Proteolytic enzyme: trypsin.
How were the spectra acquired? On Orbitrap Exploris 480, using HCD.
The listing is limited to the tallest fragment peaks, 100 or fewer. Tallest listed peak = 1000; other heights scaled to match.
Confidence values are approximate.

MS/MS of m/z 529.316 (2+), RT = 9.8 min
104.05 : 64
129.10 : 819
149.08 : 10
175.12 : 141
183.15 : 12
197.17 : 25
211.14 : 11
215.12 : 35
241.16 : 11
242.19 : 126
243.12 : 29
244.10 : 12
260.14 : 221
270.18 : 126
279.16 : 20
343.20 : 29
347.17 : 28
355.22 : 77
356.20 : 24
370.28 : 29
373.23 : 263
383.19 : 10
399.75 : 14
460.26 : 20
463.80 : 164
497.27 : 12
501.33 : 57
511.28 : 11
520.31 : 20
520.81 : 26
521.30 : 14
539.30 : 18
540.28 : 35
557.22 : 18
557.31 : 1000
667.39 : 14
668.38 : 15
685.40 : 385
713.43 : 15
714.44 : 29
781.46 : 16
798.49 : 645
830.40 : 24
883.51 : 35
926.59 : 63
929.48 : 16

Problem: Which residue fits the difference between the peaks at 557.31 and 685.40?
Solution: Gap of 128.09 observed, consistent with residue mass 128.09 for lysine (K).

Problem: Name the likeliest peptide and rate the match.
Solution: MKLKPLGDR
Reliability: 0.99
Alternatives: none

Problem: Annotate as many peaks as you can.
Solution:
* 175.12 = y1
* 347.17 = y3
* 460.26 = y4
* 557.31 = y5
* 279.16 = y5++
* 685.40 = y6
* 343.20 = y6++
* 798.49 = y7
* 399.75 = y7++
* 926.59 = y8
* 463.80 = y8++
* 260.14 = b2
* 373.23 = b3
* 501.33 = b4
* 883.51 = b8
* 539.30 = y5-H2O
* 540.28 = y5-NH3
* 667.39 = y6-H2O
* 668.38 = y6-NH3
* 781.46 = y7-NH3
* 243.12 = b2-NH3
* 355.22 = b3-H2O
* 356.20 = b3-NH3
* 520.31 = precursor-H2O++
* 520.81 = precursor-NH3++
* 183.15 = int PL-CO
* 211.14 = int PL
* 242.19 = int KL
* 370.28 = int KLK
* 383.19 = int PLGD
* 104.05 = imm M